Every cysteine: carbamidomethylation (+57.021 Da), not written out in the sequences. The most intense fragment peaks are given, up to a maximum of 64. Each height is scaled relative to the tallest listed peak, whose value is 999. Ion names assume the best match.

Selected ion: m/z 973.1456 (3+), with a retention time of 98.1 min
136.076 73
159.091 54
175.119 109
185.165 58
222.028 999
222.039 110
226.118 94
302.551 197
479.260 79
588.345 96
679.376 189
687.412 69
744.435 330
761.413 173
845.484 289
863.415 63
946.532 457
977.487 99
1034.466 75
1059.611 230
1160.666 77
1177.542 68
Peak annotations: 136.076 = imm. Y, 175.119 = y1, 588.345 = y6, 687.412 = y7, 744.435 = y8, 845.484 = y9, 863.415 = b8, 946.532 = y10, 1034.466 = b10, 1059.611 = y11, 1160.666 = y12
Interpretation: VGQSCFAIGNPYGYENTLTTGVVSGLGR
ID confidence: high
Alternative assignments: none
Calculated mass: 2916.4076 Da; Intensity explained: 47%; Backbone bonds with an ion: 10 of 27; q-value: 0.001; Species: Cajanus cajan; Residues the ladder does not order: V1-I8, G9-N10, P11-N16, V23-G27

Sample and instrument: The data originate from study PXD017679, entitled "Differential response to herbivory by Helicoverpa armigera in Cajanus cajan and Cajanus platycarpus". Material from Cajanus cajan was analysed. Leaf proteomes of pod borer susceptible Cajanus cajan and resistant wild relative Cajanus platycarpus are compared after Helicoverpa armigera herbivory. The design likely includes control and herbivore-fed leaves at time points such as 96 h. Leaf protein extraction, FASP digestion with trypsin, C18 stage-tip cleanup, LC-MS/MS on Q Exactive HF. The digest was prepared with trypsin. Instrument used: Q Exactive HF.